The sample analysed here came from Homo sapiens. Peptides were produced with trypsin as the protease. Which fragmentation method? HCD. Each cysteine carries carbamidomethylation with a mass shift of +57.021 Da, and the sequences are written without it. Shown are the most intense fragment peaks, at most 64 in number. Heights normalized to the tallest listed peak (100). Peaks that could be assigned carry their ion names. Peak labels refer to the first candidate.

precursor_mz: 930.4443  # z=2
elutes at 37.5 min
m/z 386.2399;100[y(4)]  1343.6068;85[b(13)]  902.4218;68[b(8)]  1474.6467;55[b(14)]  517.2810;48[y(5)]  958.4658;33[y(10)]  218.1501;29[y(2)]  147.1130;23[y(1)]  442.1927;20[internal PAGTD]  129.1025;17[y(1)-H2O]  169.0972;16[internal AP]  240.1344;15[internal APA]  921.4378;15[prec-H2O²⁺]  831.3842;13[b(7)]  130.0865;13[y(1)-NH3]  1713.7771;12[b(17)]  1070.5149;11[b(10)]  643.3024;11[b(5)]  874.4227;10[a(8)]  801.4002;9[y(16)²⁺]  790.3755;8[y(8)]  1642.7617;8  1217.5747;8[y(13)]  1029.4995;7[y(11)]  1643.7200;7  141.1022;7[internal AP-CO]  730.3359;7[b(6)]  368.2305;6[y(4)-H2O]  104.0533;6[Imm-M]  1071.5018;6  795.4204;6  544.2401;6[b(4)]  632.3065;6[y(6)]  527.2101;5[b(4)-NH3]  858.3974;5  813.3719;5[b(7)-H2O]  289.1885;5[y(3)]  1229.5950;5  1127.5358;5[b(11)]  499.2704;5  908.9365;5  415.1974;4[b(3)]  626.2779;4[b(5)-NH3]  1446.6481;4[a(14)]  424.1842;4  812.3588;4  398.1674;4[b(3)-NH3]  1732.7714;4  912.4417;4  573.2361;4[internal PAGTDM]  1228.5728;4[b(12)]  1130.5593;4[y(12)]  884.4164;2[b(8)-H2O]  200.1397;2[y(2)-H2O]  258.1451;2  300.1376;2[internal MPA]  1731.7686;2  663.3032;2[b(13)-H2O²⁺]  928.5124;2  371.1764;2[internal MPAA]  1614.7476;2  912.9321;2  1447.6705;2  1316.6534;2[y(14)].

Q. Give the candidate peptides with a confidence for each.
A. (ac)-SEREVSTAPAGTDMPAAK (high)

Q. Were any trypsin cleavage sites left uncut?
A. It contains 1, located after R3.